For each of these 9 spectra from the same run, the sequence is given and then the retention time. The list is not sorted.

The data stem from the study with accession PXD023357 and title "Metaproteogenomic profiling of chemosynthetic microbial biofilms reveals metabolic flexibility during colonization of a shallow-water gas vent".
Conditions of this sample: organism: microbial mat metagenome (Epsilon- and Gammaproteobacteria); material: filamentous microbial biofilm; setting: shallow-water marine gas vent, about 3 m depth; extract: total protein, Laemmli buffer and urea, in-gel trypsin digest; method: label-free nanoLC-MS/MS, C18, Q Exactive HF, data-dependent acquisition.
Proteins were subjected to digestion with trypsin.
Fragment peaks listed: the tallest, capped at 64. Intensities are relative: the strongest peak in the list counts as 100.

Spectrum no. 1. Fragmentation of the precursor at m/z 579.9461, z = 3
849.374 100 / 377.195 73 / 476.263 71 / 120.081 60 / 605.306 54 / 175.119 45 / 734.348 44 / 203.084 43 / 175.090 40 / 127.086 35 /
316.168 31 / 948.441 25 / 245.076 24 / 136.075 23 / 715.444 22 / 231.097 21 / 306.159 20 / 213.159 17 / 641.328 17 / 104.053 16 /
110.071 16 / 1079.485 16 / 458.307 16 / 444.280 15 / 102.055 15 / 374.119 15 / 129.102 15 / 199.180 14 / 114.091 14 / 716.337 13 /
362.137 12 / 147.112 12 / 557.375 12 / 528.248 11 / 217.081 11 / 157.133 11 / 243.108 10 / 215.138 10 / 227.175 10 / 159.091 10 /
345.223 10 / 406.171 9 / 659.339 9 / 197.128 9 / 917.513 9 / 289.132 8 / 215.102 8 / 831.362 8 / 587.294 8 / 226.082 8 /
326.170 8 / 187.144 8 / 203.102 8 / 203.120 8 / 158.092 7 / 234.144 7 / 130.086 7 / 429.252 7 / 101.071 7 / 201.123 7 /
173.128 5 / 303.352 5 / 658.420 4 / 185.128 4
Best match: AMLLTEMVDEEVAMR
Probability: 0.99
Alternative assignments: none found
Matched peaks: immonium E 102.055, immonium M 104.053, y1-NH3 158.092, a2 175.090, y1 175.119, int. LT-CO 187.144, int. LT-H2O 197.128, int. LL-CO 199.180, b2 203.084, int. TE-CO 203.102, int. VD 215.102, int. LT 215.138, int. DE-CO 217.081, int. LL 227.175, int. TE 231.097, int. DE 245.076, y2-NH3 289.132, y2 306.159, b3 316.168, int. TEM 362.137, int. DEE 374.119, y3 377.195, b4 429.252, y4 476.263, y5-H2O 587.294, y5 605.306, b6-H2O 641.328, b6 659.339, y6-H2O 716.337, y6 734.348, y7-H2O 831.362, y7 849.374, y8 948.441, y9 1079.485
tR = 145.6 min

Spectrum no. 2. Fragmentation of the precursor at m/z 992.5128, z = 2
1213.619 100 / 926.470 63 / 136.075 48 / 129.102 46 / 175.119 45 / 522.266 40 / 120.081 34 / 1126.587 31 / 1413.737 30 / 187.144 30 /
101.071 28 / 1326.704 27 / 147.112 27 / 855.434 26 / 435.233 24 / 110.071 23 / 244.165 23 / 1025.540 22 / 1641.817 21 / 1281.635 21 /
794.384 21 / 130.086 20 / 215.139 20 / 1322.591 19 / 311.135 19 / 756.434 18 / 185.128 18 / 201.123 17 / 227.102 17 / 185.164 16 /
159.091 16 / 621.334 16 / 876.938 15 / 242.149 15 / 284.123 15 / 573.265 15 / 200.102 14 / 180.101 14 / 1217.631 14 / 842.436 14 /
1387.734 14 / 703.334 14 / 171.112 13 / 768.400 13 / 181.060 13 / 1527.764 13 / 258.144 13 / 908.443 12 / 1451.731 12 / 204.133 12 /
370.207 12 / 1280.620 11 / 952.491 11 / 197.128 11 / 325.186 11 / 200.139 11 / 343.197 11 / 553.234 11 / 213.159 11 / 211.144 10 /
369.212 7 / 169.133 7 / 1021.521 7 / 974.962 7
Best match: TLQNNSISTVASFVSPYR
Probability: 0.99
Alternative assignments: none found
Matched peaks: immonium Q 101.071, immonium F 120.081, immonium Y 136.075, int. VA 171.112, y1 175.119, a2 187.144, b2-H2O 197.128, int. SI 201.123, b2 215.139, int. LQ 242.149, int. VAS 258.144, b3-H2O 325.186, b3 343.197, y3 435.233, y4 522.266, y5 621.334, y6 768.400, y7 855.434, y8 926.470, y9 1025.540, y10 1126.587, y11 1213.619, y12 1326.704, y13 1413.737, y14 1527.764, y15 1641.817
tR = 134.8 min

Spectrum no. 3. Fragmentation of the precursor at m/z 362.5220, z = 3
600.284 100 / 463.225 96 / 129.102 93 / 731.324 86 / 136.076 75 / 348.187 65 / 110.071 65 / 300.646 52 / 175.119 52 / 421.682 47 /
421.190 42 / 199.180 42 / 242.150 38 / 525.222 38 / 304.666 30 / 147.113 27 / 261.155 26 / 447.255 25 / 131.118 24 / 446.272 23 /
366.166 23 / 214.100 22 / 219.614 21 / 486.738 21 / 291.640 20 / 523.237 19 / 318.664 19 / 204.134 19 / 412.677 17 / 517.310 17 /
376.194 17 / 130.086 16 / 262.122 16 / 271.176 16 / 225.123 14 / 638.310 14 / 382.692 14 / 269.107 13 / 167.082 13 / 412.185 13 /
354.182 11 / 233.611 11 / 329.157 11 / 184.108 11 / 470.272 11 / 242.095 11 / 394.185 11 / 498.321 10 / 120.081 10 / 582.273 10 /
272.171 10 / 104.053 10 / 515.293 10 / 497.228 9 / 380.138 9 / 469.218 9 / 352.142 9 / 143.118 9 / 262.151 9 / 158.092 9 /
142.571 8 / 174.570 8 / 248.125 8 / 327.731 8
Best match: ILQMHSNSR
Probability: 0.95
Alternative assignments: none found
Matched peaks: immonium M 104.053, immonium H 110.071, y1-NH3 158.092, y1 175.119, a2 199.180, int. LQ 242.150, y2 262.151, int. MH 269.107, y5-H2O^2 291.640, y5^2 300.646, y6^2 366.166, y3 376.194, y7-H2O^2 421.190, y7-NH3^2 421.682, y4 463.225, y8^2 486.738, y5-H2O 582.273, y5 600.284, y6 731.324
tR = 37.4 min

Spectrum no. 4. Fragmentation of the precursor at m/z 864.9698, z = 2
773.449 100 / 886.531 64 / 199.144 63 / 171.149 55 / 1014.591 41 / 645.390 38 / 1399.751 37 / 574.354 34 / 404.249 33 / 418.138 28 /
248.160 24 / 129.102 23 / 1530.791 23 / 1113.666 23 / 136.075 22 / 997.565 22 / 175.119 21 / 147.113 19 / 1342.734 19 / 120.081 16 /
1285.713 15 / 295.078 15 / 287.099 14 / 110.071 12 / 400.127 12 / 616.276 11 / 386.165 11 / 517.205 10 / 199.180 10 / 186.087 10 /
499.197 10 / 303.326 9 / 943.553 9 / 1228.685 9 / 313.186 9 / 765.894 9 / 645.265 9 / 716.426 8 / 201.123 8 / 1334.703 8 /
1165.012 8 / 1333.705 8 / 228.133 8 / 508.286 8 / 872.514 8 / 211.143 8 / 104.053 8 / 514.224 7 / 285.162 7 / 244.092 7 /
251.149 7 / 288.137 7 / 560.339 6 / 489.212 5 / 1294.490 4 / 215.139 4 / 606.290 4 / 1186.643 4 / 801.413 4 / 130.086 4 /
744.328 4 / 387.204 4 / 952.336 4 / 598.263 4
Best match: VVMGGGDVQLGAAGLGVTK
Probability: 0.99
Alternative assignments: none found
Matched peaks: immonium M 104.053, y1-H2O 129.102, y1-NH3 130.086, y1 147.113, a2 171.149, b2 199.144, int. VT 201.123, int. VQ 228.133, y2 248.160, int. GGGD 287.099, int. VMG 288.137, int. LGAA 313.186, b4 387.204, y4 404.249, y6 574.354, b7-H2O 598.263, b7 616.276, y7 645.390, y8 716.426, y17^2 765.894, y9 773.449, y10 886.531, y11-NH3 997.565, y11 1014.591, y12 1113.666, y13 1228.685, y14 1285.713, y15 1342.734, y16 1399.751, y17 1530.791
tR = 119.5 min

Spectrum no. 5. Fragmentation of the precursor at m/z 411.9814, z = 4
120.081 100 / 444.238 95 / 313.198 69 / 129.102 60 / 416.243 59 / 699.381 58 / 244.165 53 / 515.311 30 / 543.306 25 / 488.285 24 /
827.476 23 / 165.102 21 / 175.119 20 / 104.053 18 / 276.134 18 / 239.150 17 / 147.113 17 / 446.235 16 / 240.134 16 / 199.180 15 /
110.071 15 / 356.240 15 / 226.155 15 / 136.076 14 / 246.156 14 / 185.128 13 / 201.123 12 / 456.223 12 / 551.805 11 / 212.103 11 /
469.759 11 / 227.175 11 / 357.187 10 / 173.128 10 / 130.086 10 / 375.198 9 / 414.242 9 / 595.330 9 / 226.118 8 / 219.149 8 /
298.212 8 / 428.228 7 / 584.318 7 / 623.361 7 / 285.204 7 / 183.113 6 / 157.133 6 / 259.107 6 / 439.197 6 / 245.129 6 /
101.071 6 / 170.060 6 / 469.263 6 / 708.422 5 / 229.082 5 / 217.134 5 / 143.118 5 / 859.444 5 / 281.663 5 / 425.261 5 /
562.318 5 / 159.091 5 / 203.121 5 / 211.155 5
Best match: RVGMVFQKPNPFPK
Probability: 0.99
Alternative assignments: none found
Matched peaks: immonium Q 101.071, immonium M 104.053, b2-NH3^2 120.081, y1-H2O 129.102, y1-NH3 130.086, y1 147.113, int. PN 212.103, int. PF-CO 217.134, y2-H2O 226.155, b2-NH3 239.150, y2 244.165, int. PF 245.129, int. FQ 276.134, a3 285.204, b3 313.198, y7^2 414.242, a4 416.243, b4 444.238, int. PNPF 456.223, y8-NH3^2 469.759, y4 488.285, a5 515.311, b5 543.306, y9^2 551.805, y6 699.381, y7 827.476
tR = 86.5 min

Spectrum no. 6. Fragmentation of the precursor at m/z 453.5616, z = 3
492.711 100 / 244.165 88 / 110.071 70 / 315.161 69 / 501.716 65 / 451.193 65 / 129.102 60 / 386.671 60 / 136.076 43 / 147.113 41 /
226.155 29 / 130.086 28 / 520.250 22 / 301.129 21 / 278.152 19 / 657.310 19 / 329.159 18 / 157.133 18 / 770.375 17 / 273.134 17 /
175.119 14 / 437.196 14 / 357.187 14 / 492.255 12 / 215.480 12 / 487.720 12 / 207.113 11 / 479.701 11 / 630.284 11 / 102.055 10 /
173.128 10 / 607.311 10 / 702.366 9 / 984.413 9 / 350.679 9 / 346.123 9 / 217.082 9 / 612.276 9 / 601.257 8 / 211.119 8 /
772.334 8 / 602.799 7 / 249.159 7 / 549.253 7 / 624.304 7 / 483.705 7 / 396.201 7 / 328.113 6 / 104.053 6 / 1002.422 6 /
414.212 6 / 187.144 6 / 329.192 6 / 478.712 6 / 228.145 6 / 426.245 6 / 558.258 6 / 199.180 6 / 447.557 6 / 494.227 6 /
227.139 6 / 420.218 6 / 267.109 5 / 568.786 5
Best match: AREYHDETLPK
Probability: 0.99
Alternative assignments: none found
Matched peaks: immonium E 102.055, immonium H 110.071, y1-H2O 129.102, y1-NH3 130.086, immonium Y 136.076, y1 147.113, b2-NH3 211.119, y2-H2O 226.155, y2-NH3 227.139, b2 228.145, y2 244.165, int. YH-CO 273.134, int. YH 301.129, int. DET-H2O 328.113, b5^2 329.159, a3 329.192, int. DET 346.123, b3 357.187, b6^2 386.671, y7^2 420.218, prec-H2O^3 447.557, b7^2 451.193, a4 492.255, b8-H2O^2 492.711, b8^2 501.716, b4 520.250, b9-H2O^2 549.253, b9^2 558.258, b5 657.310, y6 702.366, b6 772.334, b8-H2O 984.413, b8 1002.422
tR = 38.3 min

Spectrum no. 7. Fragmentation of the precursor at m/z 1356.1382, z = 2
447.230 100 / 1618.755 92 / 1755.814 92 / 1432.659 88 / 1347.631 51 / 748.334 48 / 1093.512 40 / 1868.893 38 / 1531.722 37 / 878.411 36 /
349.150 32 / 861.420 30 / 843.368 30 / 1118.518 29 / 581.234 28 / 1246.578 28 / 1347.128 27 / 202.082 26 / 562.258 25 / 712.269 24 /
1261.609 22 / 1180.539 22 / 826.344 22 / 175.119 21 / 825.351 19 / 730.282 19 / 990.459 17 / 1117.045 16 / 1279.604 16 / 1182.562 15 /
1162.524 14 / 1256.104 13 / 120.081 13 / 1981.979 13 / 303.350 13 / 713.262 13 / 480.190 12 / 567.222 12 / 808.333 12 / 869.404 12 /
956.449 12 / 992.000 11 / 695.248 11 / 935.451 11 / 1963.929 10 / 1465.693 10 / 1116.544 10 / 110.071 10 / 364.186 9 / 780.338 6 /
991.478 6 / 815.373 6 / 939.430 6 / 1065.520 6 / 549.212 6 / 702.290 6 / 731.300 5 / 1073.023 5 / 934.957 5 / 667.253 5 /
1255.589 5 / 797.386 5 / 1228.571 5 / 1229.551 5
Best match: SNFMSYLIHSVWQQEIWDSNAR
Probability: 0.99
Alternative assignments: none found
Matched peaks: immonium H 110.071, immonium F 120.081, y1 175.119, b2 202.082, b3 349.150, int. SYL 364.186, y4 447.230, b4 480.190, b5-H2O 549.212, y5 562.258, b5 567.222, a6 702.290, b6-H2O 712.269, b6-NH3 713.262, b6 730.282, y6-NH3 731.300, y6 748.334, b13^2 797.386, a7 815.373, b7-H2O 825.351, b7-NH3 826.344, b7 843.368, y7 861.420, y14-H2O^2 869.404, y14^2 878.411, y15^2 934.957, y15^2+i 935.451, b8-NH3 939.430, b8 956.449, y8 990.459, a9 1065.520, y17^2 1073.023, b9 1093.512, y18^2 1116.544, y18^2+i 1117.045, y9 1118.518, b10-H2O 1162.524, b10 1180.539, y10-H2O 1228.571, y10-NH3 1229.551, y10 1246.578, y20^2 1255.589, b11-H2O 1261.609, b11 1279.604, prec-H2O^2 1347.128, prec-NH3^2 1347.631, y11 1432.659, b12 1465.693, y12 1531.722, y13 1618.755, y14 1755.814, y15 1868.893, b16 1963.929, y16 1981.979
tR = 160.2 min

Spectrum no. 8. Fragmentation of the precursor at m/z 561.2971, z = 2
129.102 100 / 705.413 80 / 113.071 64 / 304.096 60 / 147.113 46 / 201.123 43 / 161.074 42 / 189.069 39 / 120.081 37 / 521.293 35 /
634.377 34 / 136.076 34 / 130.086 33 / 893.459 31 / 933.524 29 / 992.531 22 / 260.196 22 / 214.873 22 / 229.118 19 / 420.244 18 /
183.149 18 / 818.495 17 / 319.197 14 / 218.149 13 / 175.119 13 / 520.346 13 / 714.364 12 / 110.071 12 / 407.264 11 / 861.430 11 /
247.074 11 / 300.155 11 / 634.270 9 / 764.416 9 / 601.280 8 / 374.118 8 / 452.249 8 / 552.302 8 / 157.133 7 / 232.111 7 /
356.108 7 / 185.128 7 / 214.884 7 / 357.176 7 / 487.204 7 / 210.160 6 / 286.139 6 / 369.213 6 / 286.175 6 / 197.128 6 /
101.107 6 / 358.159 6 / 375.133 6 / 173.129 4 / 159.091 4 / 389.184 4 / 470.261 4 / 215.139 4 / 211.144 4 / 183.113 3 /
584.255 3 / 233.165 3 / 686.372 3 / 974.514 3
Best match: GMDIAITTTAK
Probability: 0.99
Alternative assignments: none found
Matched peaks: immonium K 101.107, y1-H2O 129.102, y1-NH3 130.086, y1 147.113, int. IA-CO 157.133, a2 161.074, int. IA 185.128, b2 189.069, int. IT-H2O 197.128, y2-NH3 201.123, int. IT 215.139, y2 218.149, int. DI 229.118, int. MD 247.074, int. AIT 286.175, int. DIA 300.155, b3 304.096, y3 319.197, y4 420.244, y5 521.293, y6 634.377, y7 705.413, y8 818.495, y9 933.524
tR = 80.8 min

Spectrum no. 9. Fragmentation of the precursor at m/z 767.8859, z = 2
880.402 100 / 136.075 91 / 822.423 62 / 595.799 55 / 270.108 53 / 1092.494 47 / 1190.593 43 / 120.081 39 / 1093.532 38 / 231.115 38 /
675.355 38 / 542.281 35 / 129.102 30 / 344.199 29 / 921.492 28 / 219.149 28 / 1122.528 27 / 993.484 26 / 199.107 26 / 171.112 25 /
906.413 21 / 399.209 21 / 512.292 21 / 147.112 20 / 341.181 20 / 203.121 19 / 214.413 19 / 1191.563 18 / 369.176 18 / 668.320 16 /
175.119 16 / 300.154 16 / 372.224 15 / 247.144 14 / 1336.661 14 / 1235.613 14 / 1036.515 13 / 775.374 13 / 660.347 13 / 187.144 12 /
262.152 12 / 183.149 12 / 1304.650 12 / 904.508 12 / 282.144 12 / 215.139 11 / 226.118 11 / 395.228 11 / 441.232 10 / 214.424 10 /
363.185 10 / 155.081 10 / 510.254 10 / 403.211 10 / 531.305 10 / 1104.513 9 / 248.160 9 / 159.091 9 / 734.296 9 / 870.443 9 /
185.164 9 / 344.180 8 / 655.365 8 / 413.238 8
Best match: VMLVWMDEKPMR
Probability: 0.99
Alternative assignments: none found
Matched peaks: immonium W 159.091, y1 175.119, a2 203.121, b2 231.115, b3 344.199, y3 403.211, y4 531.305, y5 660.347, y6 775.374, y7 906.413, y8 1092.494, y9 1191.563, y10 1304.650
tR = 125.5 min